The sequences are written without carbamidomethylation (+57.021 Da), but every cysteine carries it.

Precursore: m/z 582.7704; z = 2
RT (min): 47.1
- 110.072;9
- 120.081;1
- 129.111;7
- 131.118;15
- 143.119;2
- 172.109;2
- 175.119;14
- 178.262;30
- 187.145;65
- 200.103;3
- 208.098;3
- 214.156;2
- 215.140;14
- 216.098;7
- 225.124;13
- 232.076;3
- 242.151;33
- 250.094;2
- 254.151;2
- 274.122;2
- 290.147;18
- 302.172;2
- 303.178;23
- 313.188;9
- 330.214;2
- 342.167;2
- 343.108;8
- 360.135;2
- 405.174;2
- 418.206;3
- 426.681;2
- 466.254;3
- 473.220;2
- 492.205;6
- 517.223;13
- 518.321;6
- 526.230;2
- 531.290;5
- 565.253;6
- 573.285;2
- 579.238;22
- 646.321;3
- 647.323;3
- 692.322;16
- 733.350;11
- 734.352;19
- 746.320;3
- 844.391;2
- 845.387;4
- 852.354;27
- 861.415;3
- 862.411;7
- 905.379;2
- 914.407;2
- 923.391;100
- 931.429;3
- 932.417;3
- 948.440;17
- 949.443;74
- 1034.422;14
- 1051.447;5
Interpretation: IQACLSSDDR [secure]
Chemical formula: C45H77N15O19S | Share of listed intensity explained: 46% | Bonds covered: 9 of 9 | Protein match: Sensory box/GGDEF family protein (RHE_CH02645, Q2K6X0) | Residues: 185-194 | Organism: Rhizobium etli | Measured neutral mass: 1163.526 Da | Residues whose order the peaks leave open: none
Peaks accounted for: 172.11 = int QA-CO; 175.12 = y1; 200.10 = int QA; 214.16 = a2; 225.12 = b2-NH3; 232.08 = int AC; 242.15 = b2; 274.12 = int CL; 290.15 = y2; 313.19 = b3; 360.14 = int QAC; 405.17 = y3; 426.68 = y7++; 473.22 = b4; 492.21 = y4; 517.22 = y9-H2O++; 526.23 = y9++; 579.24 = y5; 692.32 = y6; 852.35 = y7; 905.38 = y8-H2O; 923.39 = y8; 1034.42 = y9-NH3; 1051.45 = y9

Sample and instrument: The biological source of the sample is Rhizobium etli CFN 42. Conditions of this sample: strain: CFN42; material: free-living cells; setting: free-living culture; time: 6 h growth; medium: minimal medium with ammonium chloride and succinate. Digest: trypsin. The fragmentation method was HCD, and the measurements were made on LTQ.